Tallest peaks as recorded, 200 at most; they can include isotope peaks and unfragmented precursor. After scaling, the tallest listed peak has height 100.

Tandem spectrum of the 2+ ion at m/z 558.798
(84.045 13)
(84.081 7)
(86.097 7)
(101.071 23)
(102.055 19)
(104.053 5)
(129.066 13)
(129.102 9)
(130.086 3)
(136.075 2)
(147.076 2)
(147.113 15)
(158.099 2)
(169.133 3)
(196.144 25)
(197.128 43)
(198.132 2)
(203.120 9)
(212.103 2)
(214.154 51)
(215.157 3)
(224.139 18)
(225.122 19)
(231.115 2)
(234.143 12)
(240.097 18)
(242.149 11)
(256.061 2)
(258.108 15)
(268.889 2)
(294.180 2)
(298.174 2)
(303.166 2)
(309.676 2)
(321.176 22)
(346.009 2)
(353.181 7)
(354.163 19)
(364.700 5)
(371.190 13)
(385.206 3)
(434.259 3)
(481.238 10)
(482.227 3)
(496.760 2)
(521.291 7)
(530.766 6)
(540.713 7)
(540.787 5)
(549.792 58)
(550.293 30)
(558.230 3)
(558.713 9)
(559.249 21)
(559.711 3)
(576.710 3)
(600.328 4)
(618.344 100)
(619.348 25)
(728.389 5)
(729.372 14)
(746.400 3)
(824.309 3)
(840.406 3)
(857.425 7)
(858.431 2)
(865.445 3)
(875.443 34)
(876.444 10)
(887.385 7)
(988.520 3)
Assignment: QIEQPSLSSK - very high
Modifications: none
Chemical formula: C47H81N13O18
Calculated mass: 1115.5823 Da
Intensity explained: 77%
From protein: RNA polymerase II degradation factor 1 (DEF1, P35732)
Residues: 219-228
Species: Saccharomyces cerevisiae
Neutral mass: 1115.581 Da
Marked peaks: 84.045: imm E-H2O, 84.081: imm K-NH3, 86.097: imm L/I, 101.071: a1, 102.055: imm E, 129.102: y1-H2O, 130.086: y1-NH3, 147.113: y1, 214.154: a2, 215.157: a2 iso1, 224.139: b2-H2O, 225.122: b2-NH3, 234.143: y2, 240.097: internal EQ-H2O, 242.149: b2, 258.108: internal EQ, 298.174: internal PSL, 303.166: y3-H2O, 309.676: y6++, 321.176: y3, 353.181: b3-H2O, 354.163: b3-NH3, 364.700: y7-H2O++, 371.190: b3, 385.206: internal PSLS, 434.259: y4, 481.238: b4-H2O, 482.227: b4-NH3, 521.291: y5, 549.792: prec-H2O++, 550.293: prec-H2O++ iso1, 600.328: y6-H2O, 618.344: y6, 619.348: y6 iso1, 728.389: y7-H2O, 729.372: y7-NH3, 746.400: y7, 857.425: y8-H2O, 858.431: y8-H2O iso1, 865.445: b8-H2O, 875.443: y8, 876.444: y8 iso1, 988.520: y9

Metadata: Sample source (organism): Saccharomyces cerevisiae. IgG affinity purification of protein A-tagged NAT subunits with ribosomes; overnight trypsin digestion; nanoLC C18 50 cm column, 98 min gradient; Q Exactive Plus, positive mode, Top20 data-dependent HCD. Conditions of this sample: strain: BY4741; material: cells; genotype: MAK3-protein A tagged; treatment: bait Mak3p (NatC); extract: IgG affinity purification of translating ribosomes (sel-TRAP). Proteins were digested with trypsin. The peptide ions were fragmented by HCD.